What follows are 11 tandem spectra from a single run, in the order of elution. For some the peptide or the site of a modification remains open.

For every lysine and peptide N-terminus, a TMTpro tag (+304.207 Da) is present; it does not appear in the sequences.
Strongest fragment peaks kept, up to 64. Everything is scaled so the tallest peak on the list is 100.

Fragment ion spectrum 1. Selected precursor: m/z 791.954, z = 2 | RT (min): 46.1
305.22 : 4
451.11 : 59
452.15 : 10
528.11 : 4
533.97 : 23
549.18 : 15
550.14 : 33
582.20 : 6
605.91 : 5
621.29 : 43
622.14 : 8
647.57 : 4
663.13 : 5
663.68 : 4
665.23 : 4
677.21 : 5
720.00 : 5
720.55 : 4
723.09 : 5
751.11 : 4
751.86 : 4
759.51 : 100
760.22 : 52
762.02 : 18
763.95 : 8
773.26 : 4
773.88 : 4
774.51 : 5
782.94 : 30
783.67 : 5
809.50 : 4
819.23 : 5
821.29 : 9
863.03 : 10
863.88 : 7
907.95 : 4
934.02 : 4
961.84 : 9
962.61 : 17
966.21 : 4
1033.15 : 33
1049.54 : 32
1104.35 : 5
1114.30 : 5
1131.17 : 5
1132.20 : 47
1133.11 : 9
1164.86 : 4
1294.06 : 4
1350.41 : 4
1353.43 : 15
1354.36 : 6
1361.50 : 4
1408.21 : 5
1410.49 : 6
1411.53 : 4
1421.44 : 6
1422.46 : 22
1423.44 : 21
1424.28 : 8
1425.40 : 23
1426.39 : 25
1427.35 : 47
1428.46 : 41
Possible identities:
1. NDNNTVAVK 0.99
Intensity explained: 40%; Bonds covered: 6 of 8
Explained peaks: y1 at 451.11, y1 isotope at 452.15, b2 at 533.97, y2 at 550.14, y3 at 621.29, y3 isotope at 622.14, b4 at 762.02, parent-H2O 2+ at 782.94, y5 at 821.29, b5 at 863.03, b7 at 1033.15, y7 at 1049.54, a8 at 1104.35, b8-H2O at 1114.30, b8 at 1132.20, b8 isotope at 1133.11

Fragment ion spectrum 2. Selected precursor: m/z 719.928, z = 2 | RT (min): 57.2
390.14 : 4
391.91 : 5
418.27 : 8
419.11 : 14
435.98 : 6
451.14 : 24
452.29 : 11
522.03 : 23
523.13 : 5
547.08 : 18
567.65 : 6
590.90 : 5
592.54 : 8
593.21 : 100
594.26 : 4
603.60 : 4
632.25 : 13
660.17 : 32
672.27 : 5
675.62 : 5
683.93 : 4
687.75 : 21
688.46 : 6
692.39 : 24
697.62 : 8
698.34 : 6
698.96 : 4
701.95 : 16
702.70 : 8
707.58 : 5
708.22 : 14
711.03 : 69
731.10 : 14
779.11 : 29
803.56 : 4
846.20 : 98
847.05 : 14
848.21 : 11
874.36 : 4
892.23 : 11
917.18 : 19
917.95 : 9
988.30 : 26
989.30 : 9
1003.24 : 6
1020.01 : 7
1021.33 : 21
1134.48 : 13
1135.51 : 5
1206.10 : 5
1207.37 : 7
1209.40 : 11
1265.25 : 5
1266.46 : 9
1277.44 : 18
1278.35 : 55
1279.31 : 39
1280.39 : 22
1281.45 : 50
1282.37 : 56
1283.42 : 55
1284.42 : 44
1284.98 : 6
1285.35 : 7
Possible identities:
1. NQLADAAK 0.99
Intensity explained: 46%; Bonds covered: 7 of 7
Explained peaks: y5 2+ at 390.14, b1 at 419.11, y1 at 451.14, y2 at 522.03, y2 isotope at 523.13, b2 at 547.08, y3 at 593.21, y3 isotope at 594.26, a3 at 632.25, b3 at 660.17, y4 at 708.22, parent-H2O 2+ at 711.03, b4 at 731.10, y5 at 779.11, b5 at 846.20, b5 isotope at 847.05, y6-H2O at 874.36, y6 at 892.23, b6 at 917.18, b7 at 988.30, b7 isotope at 989.30

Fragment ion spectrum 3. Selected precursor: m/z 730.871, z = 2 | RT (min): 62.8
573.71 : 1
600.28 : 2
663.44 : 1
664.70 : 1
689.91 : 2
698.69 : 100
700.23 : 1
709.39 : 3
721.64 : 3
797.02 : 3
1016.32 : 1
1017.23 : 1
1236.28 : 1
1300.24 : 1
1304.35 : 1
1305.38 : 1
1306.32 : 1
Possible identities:
1. SYLEVM[Oxidation]NER 0.25
2. something else 0.75
Explained peaks: parent-H2O 2+ at 721.64

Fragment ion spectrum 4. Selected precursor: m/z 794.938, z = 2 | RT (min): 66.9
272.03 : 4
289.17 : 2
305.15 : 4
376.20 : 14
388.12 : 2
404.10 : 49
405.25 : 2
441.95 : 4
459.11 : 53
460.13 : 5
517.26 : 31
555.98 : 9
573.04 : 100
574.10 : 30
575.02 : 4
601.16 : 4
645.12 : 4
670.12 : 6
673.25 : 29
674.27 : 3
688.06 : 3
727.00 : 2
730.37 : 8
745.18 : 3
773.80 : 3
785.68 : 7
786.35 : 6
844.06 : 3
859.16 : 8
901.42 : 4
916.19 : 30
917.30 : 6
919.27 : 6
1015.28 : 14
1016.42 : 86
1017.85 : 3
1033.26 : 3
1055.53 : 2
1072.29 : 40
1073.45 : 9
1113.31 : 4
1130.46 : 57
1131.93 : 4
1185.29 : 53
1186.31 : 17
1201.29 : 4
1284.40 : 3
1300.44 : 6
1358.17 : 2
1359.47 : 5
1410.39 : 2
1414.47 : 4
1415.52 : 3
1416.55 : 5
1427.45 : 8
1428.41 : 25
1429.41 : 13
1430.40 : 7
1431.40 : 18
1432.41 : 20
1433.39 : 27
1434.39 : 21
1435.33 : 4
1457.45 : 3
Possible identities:
1. VIGVGGGGN[Deamidated]NAVNR 0.90
2. VIGVGGGGNN[Deamidated]AVNR 0.10
Positional isomers that this scan does not fully resolve.
Intensity explained: 72%; Bonds covered: 12 of 13
Explained peaks under the best match: y2-NH3 at 272.03, a1 at 376.20, y3 at 388.12, b1 at 404.10, b1 isotope at 405.25, y4-NH3 at 441.95, y4 at 459.11, y4 isotope at 460.13, b2 at 517.26, y5-NH3 or b3-H2O at 555.98, y5 at 573.04, y6-H2O at 670.12, b4 at 673.25, b4 isotope at 674.27, y6 at 688.06, b5 at 730.37, y7 at 745.18, y9 at 859.16, b8 at 901.42, y10 at 916.19, y10 isotope at 917.30, y11 at 1015.28, b9 at 1016.42, y12 at 1072.29, y12 isotope at 1073.45, b10-NH3 at 1113.31, b10 at 1130.46, y13 at 1185.29, y13 isotope at 1186.31, b12 at 1300.44, b13 at 1414.47, b13 isotope at 1415.52

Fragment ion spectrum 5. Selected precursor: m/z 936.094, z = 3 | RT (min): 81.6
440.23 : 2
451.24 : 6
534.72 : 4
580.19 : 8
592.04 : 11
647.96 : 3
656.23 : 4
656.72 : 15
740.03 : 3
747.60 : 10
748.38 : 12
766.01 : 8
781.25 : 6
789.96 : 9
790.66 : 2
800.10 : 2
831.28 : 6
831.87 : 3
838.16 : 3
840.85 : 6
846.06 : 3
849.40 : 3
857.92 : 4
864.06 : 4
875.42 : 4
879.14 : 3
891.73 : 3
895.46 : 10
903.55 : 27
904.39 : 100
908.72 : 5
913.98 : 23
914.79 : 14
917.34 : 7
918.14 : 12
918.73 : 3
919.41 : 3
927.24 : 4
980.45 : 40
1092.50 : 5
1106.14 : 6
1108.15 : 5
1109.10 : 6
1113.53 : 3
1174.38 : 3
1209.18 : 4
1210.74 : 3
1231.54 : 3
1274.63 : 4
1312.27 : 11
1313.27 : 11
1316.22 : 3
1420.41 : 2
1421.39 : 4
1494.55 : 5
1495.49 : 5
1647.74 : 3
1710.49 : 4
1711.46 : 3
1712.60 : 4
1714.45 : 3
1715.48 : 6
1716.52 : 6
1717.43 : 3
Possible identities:
1. YGHNEM[Dioxidation]DEPSTTQPM[Oxidation]LYDAVR 0.85
2. something else 0.15
Intensity explained: 26%; Bonds covered: 6 of 20
Explained peaks: a1 at 440.23, b6 2+ at 534.72, b7 2+ at 592.04, b8 2+ at 656.72, y13 2+ at 747.60, b13 2+ at 913.98, y8 at 980.45, b16 2+ at 1092.50, b18 2+ at 1231.54, b8 at 1312.27, b8 isotope at 1313.27

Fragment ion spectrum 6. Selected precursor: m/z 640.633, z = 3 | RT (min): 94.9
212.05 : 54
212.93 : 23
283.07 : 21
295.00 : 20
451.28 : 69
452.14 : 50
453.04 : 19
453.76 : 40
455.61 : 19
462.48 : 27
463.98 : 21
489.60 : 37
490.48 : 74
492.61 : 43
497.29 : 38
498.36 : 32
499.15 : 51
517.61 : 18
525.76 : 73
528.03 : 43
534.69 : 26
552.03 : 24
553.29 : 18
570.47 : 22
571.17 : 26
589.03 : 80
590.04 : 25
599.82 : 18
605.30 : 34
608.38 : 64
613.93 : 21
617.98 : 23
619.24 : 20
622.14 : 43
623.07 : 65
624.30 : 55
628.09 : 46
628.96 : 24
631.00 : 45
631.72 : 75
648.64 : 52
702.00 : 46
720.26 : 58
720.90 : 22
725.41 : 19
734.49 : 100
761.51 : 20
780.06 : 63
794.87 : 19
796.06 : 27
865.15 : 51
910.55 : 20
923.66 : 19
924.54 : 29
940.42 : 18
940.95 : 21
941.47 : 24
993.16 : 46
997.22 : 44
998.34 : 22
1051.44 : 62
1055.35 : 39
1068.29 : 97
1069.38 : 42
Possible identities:
1. DDSSAFGAYLHM[Dioxidation]GGR 0.85
2. something else 0.15
Intensity explained: 28%; Bonds covered: 9 of 14
Explained peaks: y5 2+ at 295.00, y13 3+ at 462.48, b7 2+ at 492.61, y9 2+ at 497.29, b8 2+ at 528.03, y10 2+ at 570.47, y5 at 589.03, y5 isotope at 590.04, b3 at 622.14, y6 at 702.00, b11 2+ at 734.49, b5 at 780.06, y7 at 865.15, y9 at 993.16, b8 at 1055.35

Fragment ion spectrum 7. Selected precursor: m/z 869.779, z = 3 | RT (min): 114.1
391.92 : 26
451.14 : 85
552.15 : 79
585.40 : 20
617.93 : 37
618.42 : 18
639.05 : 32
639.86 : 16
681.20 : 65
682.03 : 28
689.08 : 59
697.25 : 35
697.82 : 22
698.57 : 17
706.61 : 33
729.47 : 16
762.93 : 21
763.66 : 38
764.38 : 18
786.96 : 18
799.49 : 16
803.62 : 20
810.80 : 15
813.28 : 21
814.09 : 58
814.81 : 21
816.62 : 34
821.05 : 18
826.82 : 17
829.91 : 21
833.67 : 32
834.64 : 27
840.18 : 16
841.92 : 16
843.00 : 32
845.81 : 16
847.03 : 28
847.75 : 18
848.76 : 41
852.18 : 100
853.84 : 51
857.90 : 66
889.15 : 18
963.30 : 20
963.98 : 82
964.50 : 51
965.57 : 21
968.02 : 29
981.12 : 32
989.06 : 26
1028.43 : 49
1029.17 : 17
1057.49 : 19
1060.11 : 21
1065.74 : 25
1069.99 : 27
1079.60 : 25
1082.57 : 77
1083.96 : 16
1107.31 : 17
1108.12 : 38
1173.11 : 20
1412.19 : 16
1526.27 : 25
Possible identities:
1. AATGSEM[Oxidation]NSGSVITNWETK 0.90
Intensity explained: 36%; Bonds covered: 8 of 18
Explained peaks: y1 at 451.14, y2 at 552.15, b9 2+ at 585.40, y3 at 681.20, y3 isotope at 682.03, b12-H2O 2+ at 697.82, b12 2+ at 706.61, y11 2+ or b13 2+ at 763.66, b14 2+ at 814.09, b6 at 821.05, y5-H2O at 963.30, b16 2+ at 963.98, y5 at 981.12, b17 2+ at 1028.43, b18-H2O 2+ at 1069.99, y6 at 1082.57

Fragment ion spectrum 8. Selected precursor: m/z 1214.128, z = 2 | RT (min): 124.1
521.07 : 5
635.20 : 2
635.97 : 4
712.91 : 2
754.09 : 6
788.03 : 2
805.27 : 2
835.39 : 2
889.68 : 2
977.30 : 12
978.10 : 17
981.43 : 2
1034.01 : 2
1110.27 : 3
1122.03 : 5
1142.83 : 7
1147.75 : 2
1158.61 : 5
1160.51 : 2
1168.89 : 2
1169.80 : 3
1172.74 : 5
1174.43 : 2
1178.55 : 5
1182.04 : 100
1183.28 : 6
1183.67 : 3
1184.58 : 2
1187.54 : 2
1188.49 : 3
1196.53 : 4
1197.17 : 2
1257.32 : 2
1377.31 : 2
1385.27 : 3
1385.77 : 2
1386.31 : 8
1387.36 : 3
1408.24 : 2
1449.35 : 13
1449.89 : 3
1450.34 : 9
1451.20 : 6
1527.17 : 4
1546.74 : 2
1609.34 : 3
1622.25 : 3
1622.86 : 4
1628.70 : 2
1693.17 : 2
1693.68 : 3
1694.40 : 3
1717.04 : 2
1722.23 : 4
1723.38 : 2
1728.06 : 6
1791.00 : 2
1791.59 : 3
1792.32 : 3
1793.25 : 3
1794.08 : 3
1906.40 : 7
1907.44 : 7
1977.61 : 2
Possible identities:
1. TNDVAGDGTTTATVLAQAM[Oxidation]IR isolated at M+1 0.70
2. something else 0.30
Explained peaks: y16 at 1622.25, y17 at 1693.17, b15 at 1722.23, b15 isotope at 1723.38, y18 at 1792.32

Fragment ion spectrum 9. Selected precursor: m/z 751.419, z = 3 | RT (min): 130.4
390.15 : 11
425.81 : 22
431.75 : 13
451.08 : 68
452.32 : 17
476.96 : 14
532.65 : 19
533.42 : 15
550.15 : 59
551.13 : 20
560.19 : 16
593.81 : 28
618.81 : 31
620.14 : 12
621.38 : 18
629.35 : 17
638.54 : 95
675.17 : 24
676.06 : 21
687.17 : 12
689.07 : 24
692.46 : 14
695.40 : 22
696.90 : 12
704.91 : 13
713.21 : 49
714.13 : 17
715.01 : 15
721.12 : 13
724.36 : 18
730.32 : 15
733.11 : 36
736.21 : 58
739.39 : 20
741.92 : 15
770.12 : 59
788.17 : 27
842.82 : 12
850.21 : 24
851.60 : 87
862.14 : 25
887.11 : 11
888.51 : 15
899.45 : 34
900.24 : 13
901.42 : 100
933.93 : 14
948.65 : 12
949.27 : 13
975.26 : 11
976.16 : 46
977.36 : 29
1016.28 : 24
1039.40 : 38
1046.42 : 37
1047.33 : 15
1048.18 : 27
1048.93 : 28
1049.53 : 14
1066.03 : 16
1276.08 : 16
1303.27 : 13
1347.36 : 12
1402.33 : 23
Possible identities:
1. GDIVVLN[Deamidated]GDDVHYVK 0.90
Intensity explained: 42%; Bonds covered: 10 of 14
Explained peaks: y1 at 451.08, b2 at 476.96, y6 2+ at 532.65, y2 at 550.15, y2 isotope at 551.13, y8 2+ at 618.81, b4 at 689.07, y3 at 713.21, y3 isotope at 714.13, y10 2+ at 733.11, b12 2+ at 770.12, b5 at 788.17, b13-H2O 2+ at 842.82, y4 at 850.21, b13 2+ at 851.60, y13 2+ at 888.51, b14 2+ or b6 at 901.42, y5 at 949.27, b7 at 1016.28

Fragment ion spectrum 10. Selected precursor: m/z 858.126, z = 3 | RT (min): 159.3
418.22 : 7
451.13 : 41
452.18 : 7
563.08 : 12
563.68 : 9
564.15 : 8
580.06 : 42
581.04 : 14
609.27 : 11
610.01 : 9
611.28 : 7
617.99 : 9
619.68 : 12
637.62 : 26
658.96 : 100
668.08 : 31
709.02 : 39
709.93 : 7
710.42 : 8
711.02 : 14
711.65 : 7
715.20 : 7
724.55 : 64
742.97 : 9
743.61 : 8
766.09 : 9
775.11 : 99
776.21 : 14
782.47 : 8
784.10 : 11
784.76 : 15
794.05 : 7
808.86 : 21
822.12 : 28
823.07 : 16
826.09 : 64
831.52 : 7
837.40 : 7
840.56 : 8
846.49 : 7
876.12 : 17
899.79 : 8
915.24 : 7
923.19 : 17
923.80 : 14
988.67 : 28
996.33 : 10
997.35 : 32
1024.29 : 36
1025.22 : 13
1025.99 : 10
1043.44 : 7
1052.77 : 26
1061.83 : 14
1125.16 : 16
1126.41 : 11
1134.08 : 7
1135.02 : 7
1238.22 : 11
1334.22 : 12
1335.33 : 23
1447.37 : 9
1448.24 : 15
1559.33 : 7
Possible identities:
1. VGDQAPDFTVLTN[Deamidated]SLEEK 0.30
2. something else 0.70
Explained peaks: y1 at 451.13, y1 isotope at 452.18, y2-NH3 or y7 2+ at 563.08, y2 at 580.06, y2 isotope at 581.04, b9-H2O 2+ at 609.27, b9 2+ at 617.99, y8 2+ at 619.68, b10-H2O 2+ at 658.96, b10 2+ at 668.08, y3 at 709.02, y3 isotope at 709.93, b11-H2O 2+ at 715.20, b11 2+ at 724.55, b5 at 775.11, b5 isotope at 776.21, y4 at 822.12, y4 isotope at 823.07, b14 2+ at 876.12, y13 2+ at 899.79, b15-H2O 2+ at 923.19, b16 2+ at 997.35, y6 at 1024.29, y6 isotope at 1025.22, b17 2+ at 1061.83, y7 at 1125.16, b8 at 1134.08, y8 at 1238.22, b10 at 1334.22, b11 at 1447.37

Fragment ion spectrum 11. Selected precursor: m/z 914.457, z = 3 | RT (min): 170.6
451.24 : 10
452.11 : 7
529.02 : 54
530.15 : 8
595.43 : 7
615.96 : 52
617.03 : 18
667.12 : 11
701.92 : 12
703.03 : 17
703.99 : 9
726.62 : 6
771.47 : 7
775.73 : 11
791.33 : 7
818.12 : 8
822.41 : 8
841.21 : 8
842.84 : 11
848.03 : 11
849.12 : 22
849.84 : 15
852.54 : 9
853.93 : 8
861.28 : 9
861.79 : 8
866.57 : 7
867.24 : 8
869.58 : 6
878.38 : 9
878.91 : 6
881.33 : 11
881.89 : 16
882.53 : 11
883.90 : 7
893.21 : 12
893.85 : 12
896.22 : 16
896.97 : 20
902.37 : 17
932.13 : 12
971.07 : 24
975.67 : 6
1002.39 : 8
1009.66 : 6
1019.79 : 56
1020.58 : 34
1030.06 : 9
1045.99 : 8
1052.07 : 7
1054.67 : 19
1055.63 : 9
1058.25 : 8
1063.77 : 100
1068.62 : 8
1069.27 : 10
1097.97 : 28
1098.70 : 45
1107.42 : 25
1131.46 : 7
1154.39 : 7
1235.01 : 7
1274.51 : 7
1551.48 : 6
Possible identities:
1. LDEADPISQNYFLEVSSPGAER 0.60
2. something else 0.40
Explained peaks: y5 at 529.02, y5 isotope at 530.15, y6 at 615.96, y6 isotope at 617.03, y7 at 703.03, y7 isotope at 703.99, b11 2+ at 775.73, y15 2+ at 842.84, b5 at 848.03, b12 2+ at 849.12, b13-H2O 2+ at 896.97, b15 2+ at 1019.79, b7 at 1058.25, b16 2+ at 1063.77, b17-H2O 2+ at 1097.97, b17 2+ at 1107.42

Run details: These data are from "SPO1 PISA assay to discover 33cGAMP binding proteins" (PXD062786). The sample was sourced from Bacillus phage SPO1. Infected lysate plus ligand (200 µM) heated 48–58 °C; soluble fraction reduced, alkylated, precipitated, trypsin/LysC digested, TMTpro 16-plex labelled, pooled, high-pH fractionated (6); Orbitrap Eclipse with FAIMS, 180-min nanoLC, SPS-MS3 quantification. Conditions of this sample: material: phage-infected cell lysate; extract: soluble protein after heat treatment (PISA); multiplexed conditions: buffer control, 3′3′-cGAMP 200 µM, 3′3′-cGG 200 µM; heat gradient 48–58 °C. Proteolysis: trypsin. Mass spectrometer: Orbitrap Eclipse. Fragmentation method: CID. Low-resolution MS/MS; allow 0.5 m/z on fragment masses.